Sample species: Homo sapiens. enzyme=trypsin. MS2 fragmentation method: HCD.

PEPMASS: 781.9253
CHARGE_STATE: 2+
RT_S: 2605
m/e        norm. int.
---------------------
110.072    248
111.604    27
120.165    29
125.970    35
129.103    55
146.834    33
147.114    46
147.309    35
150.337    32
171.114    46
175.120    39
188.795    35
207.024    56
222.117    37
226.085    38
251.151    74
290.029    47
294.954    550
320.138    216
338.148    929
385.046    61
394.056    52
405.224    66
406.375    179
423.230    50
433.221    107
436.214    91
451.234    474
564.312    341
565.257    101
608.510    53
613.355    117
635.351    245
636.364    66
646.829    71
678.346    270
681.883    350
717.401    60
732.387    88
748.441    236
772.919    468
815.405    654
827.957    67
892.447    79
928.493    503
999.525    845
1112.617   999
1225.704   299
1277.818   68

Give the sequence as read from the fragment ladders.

With a charge of 2+, the precursor at m/z 781.9253 amounts to 1561.836 Da as a neutral molecule.

y series, reading in from the C-terminus, initial value water plus a proton (19.018):
y1 175.120: +156.102 = R
y ion 436.214: +261.094 = possibly C(+57.02) + T, or F + N, or M(+15.99) + N
y ion 565.257: +129.043 = E
y ion 678.346: +113.089 = L/I
y ion 815.405: +137.059 = H
y ion 928.493: +113.088 = L/I
y ion 999.525: +71.032 = A
y ion 1112.617: +113.092 = L/I
y ion 1225.704: +113.087 = L/I
Beyond the last y ion, up to the whole peptide (MH+): 337.14 = residues not identified by this step

The b series goes from the N-terminus, and its starting value is a proton (1.007):
b ion 338.148: +337.141 = residues not identified by this step
b ion 451.234: +113.086 = L/I
b ion 564.312: +113.078 = L/I
b ion 635.351: +71.039 = A
b ion 748.441: +113.090 = L/I

Partial sequence: <gap 337.141>LLALHLE<gap 261.094>R. Leu and Ile weigh the same, so both are written L.

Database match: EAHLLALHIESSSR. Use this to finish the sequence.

The gap of 337.141 is EAH, calculated 337.139.
The gap of 261.094 is SSS, calculated 261.096.
Peptide mass: 1561.821 Da (calculated).

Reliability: 99%
Annotation:
H immonium	110.072
y1	175.120
int. HL	251.151
b3-H2O	320.138
b3	338.148
b4-H2O	433.221
y4	436.214
b4	451.234
b5	564.312
y5	565.257
y11^2	613.355
b6	635.351
y6	678.346
y12^2	681.883
y13^2	717.401
b7	748.441
precursor-H2O^2	772.919
y7	815.405
y8	928.493
y9	999.525
y10	1112.617
y11	1225.704